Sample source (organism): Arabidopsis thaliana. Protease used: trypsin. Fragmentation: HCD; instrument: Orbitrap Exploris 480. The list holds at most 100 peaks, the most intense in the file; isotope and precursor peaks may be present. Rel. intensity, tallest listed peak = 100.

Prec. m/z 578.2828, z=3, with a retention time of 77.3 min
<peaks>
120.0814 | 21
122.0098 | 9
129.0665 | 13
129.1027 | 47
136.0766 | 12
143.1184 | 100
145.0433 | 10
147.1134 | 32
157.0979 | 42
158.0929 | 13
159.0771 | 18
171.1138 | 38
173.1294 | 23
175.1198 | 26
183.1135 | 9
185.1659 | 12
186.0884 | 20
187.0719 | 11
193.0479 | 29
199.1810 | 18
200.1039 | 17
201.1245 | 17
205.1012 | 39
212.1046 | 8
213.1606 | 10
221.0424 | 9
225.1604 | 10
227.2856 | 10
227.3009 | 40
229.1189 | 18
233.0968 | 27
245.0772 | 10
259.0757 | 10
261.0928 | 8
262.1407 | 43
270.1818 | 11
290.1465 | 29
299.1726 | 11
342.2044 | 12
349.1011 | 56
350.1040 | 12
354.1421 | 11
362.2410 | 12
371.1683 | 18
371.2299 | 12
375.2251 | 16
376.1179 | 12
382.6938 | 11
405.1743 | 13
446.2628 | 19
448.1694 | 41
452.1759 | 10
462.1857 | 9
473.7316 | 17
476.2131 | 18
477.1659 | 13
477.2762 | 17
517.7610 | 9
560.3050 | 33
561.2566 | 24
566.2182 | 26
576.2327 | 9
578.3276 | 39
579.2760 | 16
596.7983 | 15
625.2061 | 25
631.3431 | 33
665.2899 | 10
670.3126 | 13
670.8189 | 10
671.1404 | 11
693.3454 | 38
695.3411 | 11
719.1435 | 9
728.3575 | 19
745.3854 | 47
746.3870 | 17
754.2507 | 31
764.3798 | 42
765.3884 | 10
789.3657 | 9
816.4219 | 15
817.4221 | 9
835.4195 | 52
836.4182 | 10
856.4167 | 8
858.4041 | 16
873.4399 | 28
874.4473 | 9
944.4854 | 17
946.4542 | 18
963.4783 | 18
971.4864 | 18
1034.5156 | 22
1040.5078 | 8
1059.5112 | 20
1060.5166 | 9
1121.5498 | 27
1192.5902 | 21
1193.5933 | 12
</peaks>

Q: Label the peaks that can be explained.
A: 147.1134 -> y1 +K; 262.1407 -> y2 +D; 375.2251 -> y3 +I; 446.2628 -> y4 +A; 560.3050 -> y5 +N; 631.3431 -> y6 +A; 745.3854 -> y7 +N; 816.4219 -> y8 +A; 873.4399 -> y9 +G; 944.4854 -> y10 +A; 1059.5112 -> y11 +D; 221.0424 -> b2 +C[+45.9877]A; 349.1011 -> b3 +Q; 448.1694 -> b4 +V; 561.2566 -> b5 +L; 789.3657 -> b7 +LD; 129.1027 -> y1-H2O; 728.3575 -> y7-NH3; 856.4167 -> y9-NH3; 122.0098 -> a1; 193.0479 -> a2; 200.1039 -> int. AGA; 299.1726 -> int. AQV; 342.2044 -> int. LLD; 371.1683 -> int. ANAN; 350.1040 -> b3 M+1; 746.3870 -> y7 M+1; 817.4221 -> y8 M+1; 874.4473 -> y9 M+1; 1060.5166 -> y11 M+1

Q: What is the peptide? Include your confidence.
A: C[+45.9877]AQVLLDAGANANAIDK
Probability: 0.99

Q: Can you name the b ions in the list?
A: b2, b3, b4, b5 and b7.

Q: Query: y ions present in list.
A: y1, y2, y3, y4, y5, y6, y7, y8, y9, y10 and y11.